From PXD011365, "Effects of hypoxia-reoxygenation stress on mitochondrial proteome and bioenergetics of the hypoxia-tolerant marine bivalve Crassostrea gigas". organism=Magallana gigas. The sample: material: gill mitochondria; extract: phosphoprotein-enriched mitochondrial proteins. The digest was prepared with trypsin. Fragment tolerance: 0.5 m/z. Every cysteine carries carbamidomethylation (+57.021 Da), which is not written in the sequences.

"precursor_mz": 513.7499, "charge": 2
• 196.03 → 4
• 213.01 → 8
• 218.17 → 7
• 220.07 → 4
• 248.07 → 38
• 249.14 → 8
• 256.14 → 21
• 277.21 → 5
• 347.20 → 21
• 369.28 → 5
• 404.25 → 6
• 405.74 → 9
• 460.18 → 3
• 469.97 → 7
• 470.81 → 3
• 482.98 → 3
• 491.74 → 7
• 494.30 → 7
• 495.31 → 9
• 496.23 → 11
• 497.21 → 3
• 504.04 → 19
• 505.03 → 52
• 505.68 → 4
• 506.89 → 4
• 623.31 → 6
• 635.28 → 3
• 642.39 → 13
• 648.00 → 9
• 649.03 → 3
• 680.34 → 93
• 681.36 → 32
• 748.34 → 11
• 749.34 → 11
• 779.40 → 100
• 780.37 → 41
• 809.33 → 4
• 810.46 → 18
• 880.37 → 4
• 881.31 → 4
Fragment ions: y2 +AK at 218.17 | y4 +YL at 494.30 | y5 +E at 623.31 | y6 +G at 680.34 | y7 +V at 779.40 | b2 +SC at 248.07 | b3 +V at 347.20 | b4 +G at 404.25 | b7 +EYL at 809.33 | b8 +A at 880.37 | a2 at 220.07 | prec-H2O²⁺ at 505.03 | y6+i at 681.36 | y7+i at 780.37
Proposed sequence: SCVGEYLAK (99%)
Mods: only the fixed ones; Monoisotopic mass: 1025.4852 Da; Share of listed intensity explained: 67%; Precursor neutral mass: 1025.485 Da; Order not shown by the fragments: S1-C2, Y6-L7